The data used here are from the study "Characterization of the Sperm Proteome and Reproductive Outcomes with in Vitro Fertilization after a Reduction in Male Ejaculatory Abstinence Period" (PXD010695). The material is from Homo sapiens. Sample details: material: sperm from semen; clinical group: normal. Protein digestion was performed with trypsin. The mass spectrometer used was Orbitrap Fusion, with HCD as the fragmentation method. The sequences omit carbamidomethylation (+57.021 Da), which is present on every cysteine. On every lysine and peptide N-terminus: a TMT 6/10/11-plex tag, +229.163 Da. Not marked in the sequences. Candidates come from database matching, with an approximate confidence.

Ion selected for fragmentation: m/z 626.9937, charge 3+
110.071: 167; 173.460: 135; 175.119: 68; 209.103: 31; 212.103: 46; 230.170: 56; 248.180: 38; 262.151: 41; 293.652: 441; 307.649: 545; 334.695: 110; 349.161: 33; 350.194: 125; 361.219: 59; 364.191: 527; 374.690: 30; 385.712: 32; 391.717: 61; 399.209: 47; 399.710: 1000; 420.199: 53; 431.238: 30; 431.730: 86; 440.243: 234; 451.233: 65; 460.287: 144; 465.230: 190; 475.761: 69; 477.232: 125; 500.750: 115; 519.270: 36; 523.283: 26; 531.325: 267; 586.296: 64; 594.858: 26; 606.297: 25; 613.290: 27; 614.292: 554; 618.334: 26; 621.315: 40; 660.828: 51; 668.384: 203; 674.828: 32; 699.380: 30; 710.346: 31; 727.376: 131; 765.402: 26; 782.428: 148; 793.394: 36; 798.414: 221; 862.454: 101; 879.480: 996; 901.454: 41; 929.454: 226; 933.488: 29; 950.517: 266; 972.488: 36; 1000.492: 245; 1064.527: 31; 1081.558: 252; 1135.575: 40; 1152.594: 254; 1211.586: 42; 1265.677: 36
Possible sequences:
1. SCHLAMAPNHAVVSR [very high, 99%]
Elemental formula: C76[13C]4H132N25[15N]O22S2
Calculated monoisotopic mass: 1877.9555 Da
Mass error: +2.0 ppm
Explained intensity: 88%
Cleavages seen: 13 of 14
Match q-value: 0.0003
Explained peaks:
| m/z | ion |
|---|---|
| 175.119 | y1 |
| 262.151 | y2 |
| 361.219 | y3 |
| 460.287 | y4 |
| 531.325 | y5 |
| 668.384 | y6 |
| 334.695 | y6^2+ |
| 782.428 | y7 |
| 391.717 | y7^2+ |
| 879.480 | y8 |
| 440.243 | y8^2+ |
| 950.517 | y9 |
| 475.761 | y9^2+ |
| 1081.558 | y10 |
| 1152.594 | y11 |
| 1265.677 | y12 |
| 477.232 | b2 |
| 614.292 | b3 |
| 307.649 | b3^2+ |
| 727.376 | b4 |
| 364.191 | b4^2+ |
| 798.414 | b5 |
| 399.710 | b5^2+ |
| 929.454 | b6 |
| 465.230 | b6^2+ |
| 1000.492 | b7 |
| 500.750 | b7^2+ |
| 1211.586 | b9 |
| 606.297 | b9^2+ |
| 674.828 | b10^2+ |
| 710.346 | b11^2+ |
| 765.402 | y7-NH3 |
| 862.454 | y8-NH3 |
| 431.238 | y8-H2O^2+ |
| 431.730 | y8-NH3^2+ |
| 933.488 | y9-NH3 |
| 1064.527 | y10-NH3 |
| 1135.575 | y11-NH3 |
| 586.296 | a3 |
| 699.380 | a4 |
| 901.454 | a6 |
| 621.315 | precursor-NH3^3+ |
| 209.103 | int. HA |
| 212.103 | int. PN |
| 349.161 | int. PNH |
| 420.199 | int. APNH |
| 519.270 | int. PNHAV |
| 618.334 | int. PNHAVV |
| 110.071 | immonium H |
| 230.170 | tag ion |